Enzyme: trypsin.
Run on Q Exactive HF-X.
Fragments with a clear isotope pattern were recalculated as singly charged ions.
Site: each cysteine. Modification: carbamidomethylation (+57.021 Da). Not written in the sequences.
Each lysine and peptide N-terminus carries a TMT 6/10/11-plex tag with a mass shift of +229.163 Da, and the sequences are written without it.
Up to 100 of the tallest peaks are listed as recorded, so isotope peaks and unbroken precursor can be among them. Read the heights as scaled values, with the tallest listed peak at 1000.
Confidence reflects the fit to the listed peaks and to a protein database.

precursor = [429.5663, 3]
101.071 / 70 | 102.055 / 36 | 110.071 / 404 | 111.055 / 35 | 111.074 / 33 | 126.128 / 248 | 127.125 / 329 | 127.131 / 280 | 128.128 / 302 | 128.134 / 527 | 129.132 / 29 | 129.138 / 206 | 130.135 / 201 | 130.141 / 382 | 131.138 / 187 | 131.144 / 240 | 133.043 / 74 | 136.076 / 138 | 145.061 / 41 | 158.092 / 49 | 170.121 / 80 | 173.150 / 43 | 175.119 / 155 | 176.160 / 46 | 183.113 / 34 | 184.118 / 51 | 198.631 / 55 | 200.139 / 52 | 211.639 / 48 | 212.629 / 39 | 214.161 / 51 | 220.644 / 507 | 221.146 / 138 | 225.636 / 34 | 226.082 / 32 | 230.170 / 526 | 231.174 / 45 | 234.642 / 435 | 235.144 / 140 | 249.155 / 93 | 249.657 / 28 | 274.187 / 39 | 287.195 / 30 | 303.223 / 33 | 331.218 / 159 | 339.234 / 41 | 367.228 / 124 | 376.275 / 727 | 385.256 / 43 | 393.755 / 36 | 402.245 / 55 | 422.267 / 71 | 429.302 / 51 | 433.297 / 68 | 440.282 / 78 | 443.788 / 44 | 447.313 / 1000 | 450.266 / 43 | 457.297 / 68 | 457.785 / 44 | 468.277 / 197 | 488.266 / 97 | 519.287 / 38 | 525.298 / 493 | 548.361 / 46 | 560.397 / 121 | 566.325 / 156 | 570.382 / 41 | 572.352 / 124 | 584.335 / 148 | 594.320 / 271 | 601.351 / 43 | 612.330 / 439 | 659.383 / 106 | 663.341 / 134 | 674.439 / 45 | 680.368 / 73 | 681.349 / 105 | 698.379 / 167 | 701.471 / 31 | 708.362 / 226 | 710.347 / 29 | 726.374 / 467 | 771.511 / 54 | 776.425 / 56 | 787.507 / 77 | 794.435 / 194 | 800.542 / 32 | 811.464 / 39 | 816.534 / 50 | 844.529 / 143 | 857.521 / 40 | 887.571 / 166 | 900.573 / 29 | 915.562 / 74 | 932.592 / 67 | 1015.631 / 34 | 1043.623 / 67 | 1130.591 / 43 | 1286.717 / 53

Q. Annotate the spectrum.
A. 101.071: Q immonium, 110.071: H immonium, 111.074: H immonium 13C, 126.128: reporter ion, 127.125: reporter ion, 127.131: reporter ion, 128.128: reporter ion, 128.134: reporter ion, 129.132: reporter ion, 129.138: reporter ion, 130.135: reporter ion, 130.141: reporter ion, 131.138: reporter ion, 131.144: reporter ion, 133.043: C(cam) immonium, 158.092: y1-17, 175.119: y1, 184.118: b1^2, 225.636: b2-18^2, 230.170: cleaved tag, 231.174: cleaved tag 13C, 234.642: b2^2, 235.144: b2^2 13C, 274.187: y2, 339.234: a1, 367.228: b1, 402.245: y3, 440.282: a2, 450.266: b2-18, 468.277: b2, 572.352: y5, 659.383: y6

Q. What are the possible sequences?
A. HTCSGLQVR
Match confidence: high, 99%
Could also be: none